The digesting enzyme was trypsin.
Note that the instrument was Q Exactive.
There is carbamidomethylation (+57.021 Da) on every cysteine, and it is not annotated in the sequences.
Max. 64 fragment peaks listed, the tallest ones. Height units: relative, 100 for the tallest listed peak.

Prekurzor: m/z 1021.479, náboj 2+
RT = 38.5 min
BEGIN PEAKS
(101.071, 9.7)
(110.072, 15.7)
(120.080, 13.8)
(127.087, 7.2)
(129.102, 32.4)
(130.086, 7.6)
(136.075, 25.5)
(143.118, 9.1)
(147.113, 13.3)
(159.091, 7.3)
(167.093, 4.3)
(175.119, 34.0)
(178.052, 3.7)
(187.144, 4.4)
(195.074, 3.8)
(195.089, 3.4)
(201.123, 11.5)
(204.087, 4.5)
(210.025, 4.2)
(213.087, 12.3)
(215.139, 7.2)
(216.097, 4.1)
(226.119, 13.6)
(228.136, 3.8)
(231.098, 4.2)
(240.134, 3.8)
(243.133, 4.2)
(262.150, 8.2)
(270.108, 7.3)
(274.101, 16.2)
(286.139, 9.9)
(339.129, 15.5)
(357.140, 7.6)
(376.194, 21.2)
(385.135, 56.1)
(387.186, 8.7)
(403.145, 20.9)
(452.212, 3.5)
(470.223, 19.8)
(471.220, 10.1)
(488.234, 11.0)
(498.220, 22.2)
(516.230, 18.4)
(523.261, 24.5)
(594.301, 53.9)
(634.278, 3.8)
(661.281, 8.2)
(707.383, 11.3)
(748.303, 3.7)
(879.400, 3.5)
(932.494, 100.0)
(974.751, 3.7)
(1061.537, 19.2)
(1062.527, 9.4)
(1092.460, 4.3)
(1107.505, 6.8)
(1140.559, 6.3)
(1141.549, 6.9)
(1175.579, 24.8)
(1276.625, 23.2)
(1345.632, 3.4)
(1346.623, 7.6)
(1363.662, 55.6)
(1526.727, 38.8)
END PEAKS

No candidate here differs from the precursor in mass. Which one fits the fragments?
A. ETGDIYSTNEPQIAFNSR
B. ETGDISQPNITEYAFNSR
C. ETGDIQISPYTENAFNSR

A: ETGDIYSTNEPQIAFNSR. Matches (b and y ions) = 15 for A, 9 for B and 9 for C.

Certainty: very high, 99%
Labelled peaks:
mz,ion
101.071,imm. Q
120.080,imm. F
136.075,imm. Y
175.119,y1
213.087,b2-H2O
216.097,internal TN
226.119,internal PQ
231.098,b2
262.150,y2
270.108,b3-H2O
274.101,internal TGD
286.139,internal GDI
376.194,y3
385.135,b4-H2O
387.186,internal TGDI
403.145,b4
488.234,a5
498.220,b5-H2O
516.230,b5
523.261,y4
594.301,y5
661.281,b6-H2O
707.383,y6
932.494,y8
1061.537,y9
1175.579,y10
1276.625,y11
1346.623,y12-NH3
1363.662,y12
1526.727,y13